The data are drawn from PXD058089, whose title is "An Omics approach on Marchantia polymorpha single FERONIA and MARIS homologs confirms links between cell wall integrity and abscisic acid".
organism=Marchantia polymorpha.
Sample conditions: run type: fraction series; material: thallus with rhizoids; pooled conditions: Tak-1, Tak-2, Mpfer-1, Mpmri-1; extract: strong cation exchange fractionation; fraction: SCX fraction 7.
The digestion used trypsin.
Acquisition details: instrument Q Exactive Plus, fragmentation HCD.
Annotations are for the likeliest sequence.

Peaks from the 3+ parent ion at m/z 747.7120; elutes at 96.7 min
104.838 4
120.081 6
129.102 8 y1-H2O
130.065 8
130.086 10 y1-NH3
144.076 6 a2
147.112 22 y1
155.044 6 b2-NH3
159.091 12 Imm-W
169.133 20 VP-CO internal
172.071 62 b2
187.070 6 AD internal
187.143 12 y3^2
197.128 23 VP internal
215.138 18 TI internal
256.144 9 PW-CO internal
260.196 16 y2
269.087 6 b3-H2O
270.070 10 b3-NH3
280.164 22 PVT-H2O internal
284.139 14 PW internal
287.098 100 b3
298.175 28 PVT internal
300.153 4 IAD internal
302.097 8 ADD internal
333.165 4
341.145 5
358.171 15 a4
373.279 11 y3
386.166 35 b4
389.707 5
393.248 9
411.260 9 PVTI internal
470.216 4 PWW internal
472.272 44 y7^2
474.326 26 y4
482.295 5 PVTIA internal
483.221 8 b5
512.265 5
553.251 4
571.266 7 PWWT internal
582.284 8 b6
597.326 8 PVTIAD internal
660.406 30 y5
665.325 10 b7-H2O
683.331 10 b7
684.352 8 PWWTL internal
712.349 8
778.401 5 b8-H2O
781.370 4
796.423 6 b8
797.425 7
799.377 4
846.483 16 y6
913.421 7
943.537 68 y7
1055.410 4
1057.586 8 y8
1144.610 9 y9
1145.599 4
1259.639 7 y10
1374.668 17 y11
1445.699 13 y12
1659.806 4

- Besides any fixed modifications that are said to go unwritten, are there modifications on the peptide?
  No.

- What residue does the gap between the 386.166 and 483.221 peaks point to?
  The two peaks differ by 97.055; this matches proline (P), residue mass 97.053.

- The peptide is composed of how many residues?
  20 residues in total.

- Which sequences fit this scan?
  NGDVPVTIADDSNPWWTLLK (almost certain)

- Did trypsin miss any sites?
  None.

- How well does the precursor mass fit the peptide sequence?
  A theoretical m/z of 747.7111 puts the error at +1.3 ppm.